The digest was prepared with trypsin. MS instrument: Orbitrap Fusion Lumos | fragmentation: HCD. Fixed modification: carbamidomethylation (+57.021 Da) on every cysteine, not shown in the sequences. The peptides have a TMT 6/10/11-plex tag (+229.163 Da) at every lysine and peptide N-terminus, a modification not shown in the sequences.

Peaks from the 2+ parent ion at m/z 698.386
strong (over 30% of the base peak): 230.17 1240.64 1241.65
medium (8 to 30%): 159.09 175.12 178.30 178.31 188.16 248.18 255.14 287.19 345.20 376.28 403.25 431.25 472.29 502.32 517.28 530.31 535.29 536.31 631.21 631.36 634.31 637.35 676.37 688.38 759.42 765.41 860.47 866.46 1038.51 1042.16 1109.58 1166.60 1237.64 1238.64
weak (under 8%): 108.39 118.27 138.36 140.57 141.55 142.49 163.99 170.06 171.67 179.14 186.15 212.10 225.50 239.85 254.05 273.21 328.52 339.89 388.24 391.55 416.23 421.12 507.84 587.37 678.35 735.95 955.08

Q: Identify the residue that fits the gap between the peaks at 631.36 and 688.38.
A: A difference of 57.02 is observed; it matches glycine (G), residue mass 57.02.

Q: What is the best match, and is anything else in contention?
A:
1) GGSVTGATCK (prob. 99%)

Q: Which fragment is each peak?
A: 376.28 y1 | 536.31 y2 | 637.35 y3 | 765.41 y5 | 866.46 y6 | 1109.58 y9 | 287.19 b1 | 431.25 b3 | 530.31 b4 | 631.36 b5 | 688.38 b6 | 759.42 b7 | 860.47 b8 | 403.25 a3 | 502.32 a4 | 230.17 whole tag

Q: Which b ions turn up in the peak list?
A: b1, b3, b4, b5, b6, b7 and b8.

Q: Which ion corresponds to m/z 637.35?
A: That's y3 at m/z 637.35, in other words the last 3 residues (TCK), charge 1+.

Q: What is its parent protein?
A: Triosephosphate isomerase (Tpi1, P17751), residues 210 to 219.